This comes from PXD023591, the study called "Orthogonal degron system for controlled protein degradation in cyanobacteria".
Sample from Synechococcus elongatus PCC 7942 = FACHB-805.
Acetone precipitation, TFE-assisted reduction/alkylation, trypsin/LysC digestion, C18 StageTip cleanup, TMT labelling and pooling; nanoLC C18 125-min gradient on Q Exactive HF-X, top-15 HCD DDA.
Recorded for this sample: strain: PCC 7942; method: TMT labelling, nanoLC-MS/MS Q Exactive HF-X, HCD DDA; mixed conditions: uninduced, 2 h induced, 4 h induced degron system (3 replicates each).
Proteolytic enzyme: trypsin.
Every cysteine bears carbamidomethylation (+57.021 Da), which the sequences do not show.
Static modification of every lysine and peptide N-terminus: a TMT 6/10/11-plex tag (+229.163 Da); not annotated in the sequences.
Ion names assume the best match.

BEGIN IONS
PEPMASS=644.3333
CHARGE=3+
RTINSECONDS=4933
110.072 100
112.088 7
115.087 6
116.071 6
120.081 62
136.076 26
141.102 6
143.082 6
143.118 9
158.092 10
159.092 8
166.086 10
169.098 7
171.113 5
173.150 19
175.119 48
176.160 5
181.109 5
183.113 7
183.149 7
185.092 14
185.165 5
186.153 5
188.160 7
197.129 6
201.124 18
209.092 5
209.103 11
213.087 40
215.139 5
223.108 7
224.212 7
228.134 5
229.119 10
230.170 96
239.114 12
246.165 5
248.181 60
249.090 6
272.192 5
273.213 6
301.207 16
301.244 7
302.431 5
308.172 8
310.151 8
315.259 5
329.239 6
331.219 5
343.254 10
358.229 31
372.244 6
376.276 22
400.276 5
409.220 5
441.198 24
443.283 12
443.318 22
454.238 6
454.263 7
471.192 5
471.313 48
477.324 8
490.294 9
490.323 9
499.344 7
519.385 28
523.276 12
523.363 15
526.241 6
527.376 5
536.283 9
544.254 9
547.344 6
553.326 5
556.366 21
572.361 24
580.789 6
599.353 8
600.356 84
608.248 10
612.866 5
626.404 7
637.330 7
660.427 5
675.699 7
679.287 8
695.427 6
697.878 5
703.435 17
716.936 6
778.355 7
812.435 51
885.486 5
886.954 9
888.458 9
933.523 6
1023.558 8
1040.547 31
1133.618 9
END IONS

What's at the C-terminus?
F (phenylalanine).

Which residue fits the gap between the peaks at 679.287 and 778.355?
Delta = 99.068; match: valine (V) (residue mass 99.068).

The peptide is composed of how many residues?
Residue count: 16.

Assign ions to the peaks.
166.086 y1 +F
223.108 y2 +G
471.192 y4 +TM(ox)
608.248 y5 +H
679.287 y6 +A
778.355 y7 +V
301.207 b1 +A
358.229 b2 +G
471.313 b3 +I
600.356 b4 +E
812.435 b6 +PD
1040.547 b8 +LD
544.254 y5-CH4SO
273.213 a1
443.318 a3
572.361 a4
308.172 internal-VAH
310.151 internal-AHT
409.220 internal-VAHT
441.198 internal-PDLD
110.072 immonium H
120.081 immonium F
230.170 cleaved tag

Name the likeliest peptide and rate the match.
AGIEPDLDIVAHTM(ox)GF, 99%

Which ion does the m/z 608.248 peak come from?
m/z 608.248 is due to y5, that is, the last 5 residues (HTMGF), charge 1+.

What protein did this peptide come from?
Threonine synthase (Synpcc7942_2612, Q31JX7), residues 351 to 366.